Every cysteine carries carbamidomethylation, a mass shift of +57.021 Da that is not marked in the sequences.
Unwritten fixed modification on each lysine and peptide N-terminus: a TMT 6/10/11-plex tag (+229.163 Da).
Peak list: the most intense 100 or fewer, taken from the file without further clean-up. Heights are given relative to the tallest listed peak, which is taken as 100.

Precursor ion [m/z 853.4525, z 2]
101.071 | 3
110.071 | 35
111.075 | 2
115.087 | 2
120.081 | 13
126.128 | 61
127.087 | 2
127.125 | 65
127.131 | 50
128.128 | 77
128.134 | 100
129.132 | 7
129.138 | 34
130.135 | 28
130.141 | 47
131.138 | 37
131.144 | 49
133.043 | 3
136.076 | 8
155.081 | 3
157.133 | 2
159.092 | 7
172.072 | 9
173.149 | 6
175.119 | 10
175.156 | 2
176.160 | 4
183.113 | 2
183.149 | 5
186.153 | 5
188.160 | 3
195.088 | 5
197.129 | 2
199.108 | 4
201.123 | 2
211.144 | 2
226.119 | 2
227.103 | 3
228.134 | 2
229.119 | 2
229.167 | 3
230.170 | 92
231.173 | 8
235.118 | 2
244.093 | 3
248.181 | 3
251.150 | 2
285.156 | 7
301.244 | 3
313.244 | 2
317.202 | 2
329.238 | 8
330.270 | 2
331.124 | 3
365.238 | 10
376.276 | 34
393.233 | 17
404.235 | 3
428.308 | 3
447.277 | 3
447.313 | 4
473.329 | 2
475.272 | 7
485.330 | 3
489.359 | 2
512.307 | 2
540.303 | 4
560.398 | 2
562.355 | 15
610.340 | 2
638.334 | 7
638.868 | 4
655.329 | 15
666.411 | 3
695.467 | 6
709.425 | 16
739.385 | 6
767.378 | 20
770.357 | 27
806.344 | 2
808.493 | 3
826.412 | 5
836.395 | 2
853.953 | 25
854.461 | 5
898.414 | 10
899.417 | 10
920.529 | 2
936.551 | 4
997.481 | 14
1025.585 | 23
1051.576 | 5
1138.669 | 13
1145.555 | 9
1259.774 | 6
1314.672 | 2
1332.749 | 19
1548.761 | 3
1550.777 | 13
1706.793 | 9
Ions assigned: 101.07 [imm(Q)]; 120.08 [imm(F)]; 126.13 [reporter ion]; 127.13 [reporter ion]; 127.13 [reporter ion]; 128.13 [reporter ion]; 128.13 [reporter ion]; 129.13 [reporter ion]; 129.14 [reporter ion]; 130.14 [reporter ion]; 130.14 [reporter ion]; 131.14 [reporter ion]; 131.14 [reporter ion]; 136.08 [imm(Y)]; 159.09 [imm(W)]; 230.17 [cleaved tag]; 231.17 [cleaved tag+i]; 365.24 [a1]; 376.28 [y1]; 393.23 [b1]; 512.31 [a2]; 540.30 [b2]; 562.36 [y2]; 655.33 [b3]; 709.43 [y3]; 770.36 [b4]; 808.49 [y4]; 898.41 [b5]; 899.42 [b5+i]; 936.55 [y5]; 997.48 [b6]; 1051.58 [y6]
Candidates, best first:
* YFDDQVFWK | secure
Modifications: only the fixed ones
Calculated monoisotopic mass: 1704.8917 Da
Matched intensity: 70%
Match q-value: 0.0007

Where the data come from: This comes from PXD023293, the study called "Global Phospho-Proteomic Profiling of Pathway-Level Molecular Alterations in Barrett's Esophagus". Species: Homo sapiens. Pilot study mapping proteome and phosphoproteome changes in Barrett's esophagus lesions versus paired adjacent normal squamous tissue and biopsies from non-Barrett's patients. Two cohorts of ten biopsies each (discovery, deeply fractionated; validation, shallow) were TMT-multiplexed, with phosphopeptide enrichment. Recorded for this sample: material: esophageal biopsy; multiplexed: Barrett's esophagus, paired adjacent normal and non-Barrett's control biopsies. The peptides come from proteins digested with trypsin. For these measurements the instrument was Q Exactive HF-X. The software merged each recognised isotope cluster into one peak at charge 1.